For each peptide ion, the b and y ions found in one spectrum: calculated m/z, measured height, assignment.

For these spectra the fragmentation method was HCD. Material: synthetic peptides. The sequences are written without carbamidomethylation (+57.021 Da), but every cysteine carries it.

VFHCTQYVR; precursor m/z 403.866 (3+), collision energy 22
BEGIN PEAKS
175.119	16 y1
219.129	8 y3^2
274.187	25 y2
384.203	4 b3
387.174	28 b6^2
437.251	98 y3
482.227	34 y7^2
555.761	100 y8^2
565.309	15 y4
645.281	9 b5
773.340	5 b6
826.388	16 y6
END PEAKS

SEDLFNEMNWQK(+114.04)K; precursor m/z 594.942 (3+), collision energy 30
BEGIN PEAKS
147.113	23 y1
217.082	100 b2
332.109	95 b3
389.251	42 y2
409.219	10 y5^2
445.193	16 b4
517.309	26 y3
539.261	6 y7^2
592.261	7 b5
596.282	21 y8^2
669.817	43 y9^2
703.389	51 y4
783.872	24 y11^2
817.432	60 y5
835.347	19 b7
948.472	46 y6
1077.515	21 y7
1191.557	19 y8
1338.626	12 y9
END PEAKS

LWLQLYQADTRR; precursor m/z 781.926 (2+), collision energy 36
BEGIN PEAKS
175.119	41 y1
300.171	100 b2
331.220	1 y2
413.255	18 b3
432.268	32 y3
455.230	4 y7^2
511.773	6 y8^2
541.313	11 b4
547.295	4 y4
575.802	10 y9^2
618.332	4 y5
632.344	22 y10^2
654.397	4 b5
725.383	21 y11^2
746.390	5 y6
817.461	1 b6
909.454	10 y7
1022.538	6 y8
1150.596	4 y9
1263.680	4 y10
1388.732	4 b11
END PEAKS

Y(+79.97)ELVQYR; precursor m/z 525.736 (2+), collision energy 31
BEGIN PEAKS
175.119	20 y1
338.182	34 y2
373.080	100 b2
466.241	90 y3
486.164	19 b3
565.309	82 y4
585.232	2 b4
678.393	98 y5
807.436	11 y6
END PEAKS

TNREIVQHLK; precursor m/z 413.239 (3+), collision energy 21
BEGIN PEAKS
147.113	22 y1
251.124	13 b4^2
260.197	16 y2
263.161	4 y4^2
307.666	18 b5^2
312.695	36 y5^2
357.201	17 b6^2
369.237	5 y6^2
397.256	24 y3
489.759	22 b8^2
501.242	47 b4
511.809	8 y8^2
525.314	100 y4
546.301	29 b9^2
568.830	66 y9^2
614.326	82 b5
624.383	68 y5
713.394	18 b6
841.453	7 b7
END PEAKS

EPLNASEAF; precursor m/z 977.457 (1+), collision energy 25
BEGIN PEAKS
237.123	8 y2
340.187	8 b3
453.198	8 y4
454.230	35 b4
524.235	8 y5
525.267	81 b5
612.299	42 b6
638.278	23 y6
741.341	81 b7
751.362	8 y7
812.378	100 b8
848.415	15 y8
END PEAKS

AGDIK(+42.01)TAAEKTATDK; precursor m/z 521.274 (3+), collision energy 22
BEGIN PEAKS
129.066	10 b2
147.113	1 y1
244.093	18 b3
332.187	2 y6^2
357.177	8 b4
432.227	5 y8^2
467.746	6 y9^2
518.269	35 y10^2
527.282	5 b5
535.272	2 y5
603.322	100 y11^2
659.864	44 y12^2
699.367	1 b7
708.354	4 b14^2
717.378	64 y13^2
745.888	62 y14^2
END PEAKS

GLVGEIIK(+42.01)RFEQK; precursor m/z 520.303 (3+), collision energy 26
BEGIN PEAKS
171.113	11 b2
270.181	3 b3
275.171	2 y2
495.790	3 y7^2
552.332	7 y8^2
616.854	9 y9^2
645.364	100 y10^2
694.898	96 y11^2
877.489	1 y6
990.573	1 y7
END PEAKS

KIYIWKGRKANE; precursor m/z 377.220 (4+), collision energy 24
BEGIN PEAKS
148.060	52 y1
337.683	17 y6^2
401.730	70 y7^2
405.250	35 b3
422.231	22 y10^3
453.607	52 b11^3
459.926	70 y11^3
494.770	100 y8^2
518.334	13 b4
551.312	52 y9^2
632.844	35 y10^2
674.358	9 y6
END PEAKS